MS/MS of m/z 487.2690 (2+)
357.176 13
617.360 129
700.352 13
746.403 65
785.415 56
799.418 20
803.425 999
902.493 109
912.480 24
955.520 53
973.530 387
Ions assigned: 617.360 [y4] | 746.403 [y5 +E] | 803.425 [y6 +G] | 902.493 [y7 +V] | 357.176 [b4] | 700.352 [b6 +K[+86.0368]E] | 799.418 [b7 +V] | 785.415 [y6-H2O] | 973.530 [precursor]
Candidates:
1) AVGEK[+86.0368]EVR 0.85
PTMs: hydroxyisobutyrylation on K5; Elemental formula: C41H72N12O15; Explained intensity: 96%; Bonds covered: 6 of 7; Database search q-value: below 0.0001; Species: Mus musculus; Order not shown by the fragments: K5-E6

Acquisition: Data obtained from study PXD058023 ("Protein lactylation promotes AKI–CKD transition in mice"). The sample comes from Mus musculus. Experimental condition: material: kidney. Proteolysis was carried out with trypsin. Spectrometer: timsTOF Pro. Multiply charged fragments may be listed at their singly charged m/z, since the data were charge-deconvoluted.